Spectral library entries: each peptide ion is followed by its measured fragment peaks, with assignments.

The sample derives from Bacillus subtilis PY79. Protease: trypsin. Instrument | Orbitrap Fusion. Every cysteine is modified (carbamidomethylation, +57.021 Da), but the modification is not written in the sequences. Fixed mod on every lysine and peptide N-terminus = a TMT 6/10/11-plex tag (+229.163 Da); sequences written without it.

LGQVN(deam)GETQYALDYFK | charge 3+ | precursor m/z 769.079
(102.06 : 44) = immonium E
(132.08 : 82)
(136.08 : 269) = immonium Y
(148.06 : 61)
(159.09 : 598)
(170.06 : 56)
(176.16 : 48)
(178.23 : 299)
(188.16 : 52)
(230.11 : 48)
(230.17 : 878) = tag ion
(259.27 : 999)
(266.15 : 69)
(270.12 : 51)
(270.15 : 46)
(298.12 : 57)
(301.24 : 135)
(313.24 : 50)
(317.11 : 374)
(329.24 : 257)
(334.14 : 92)
(349.19 : 81)
(367.20 : 123)
(376.28 : 254) = y1+
(428.31 : 224)
(523.35 : 237) = y2+
(528.34 : 295) = b3+
(581.33 : 69)
(591.37 : 70)
(599.41 : 62) = a4+
(609.33 : 136)
(627.40 : 252) = b4+
(686.41 : 223) = y3+
(706.40 : 592)
(742.43 : 176) = b5+
(799.45 : 116) = b6+
(801.44 : 142) = y4+
(801.99 : 54)
(819.48 : 126)
(852.52 : 48)
(857.51 : 47)
(866.01 : 61)
(866.51 : 167)
(914.52 : 78) = y5+
(920.53 : 73)
(928.50 : 199) = b7+
(942.46 : 78)
(989.55 : 45)
(1007.57 : 69)
(1011.53 : 85) = b8-H2O+
(1024.59 : 163)
(1030.54 : 43)
(1157.61 : 180) = b9+
(1179.71 : 43)
(1206.70 : 43)
(1207.70 : 78)
(1336.83 : 439)
(1346.81 : 109)
(1364.82 : 823)
(1629.96 : 165)
(1687.00 : 85)
(1713.00 : 101)
(1844.10 : 82)
(1973.12 : 108)
How sure: confident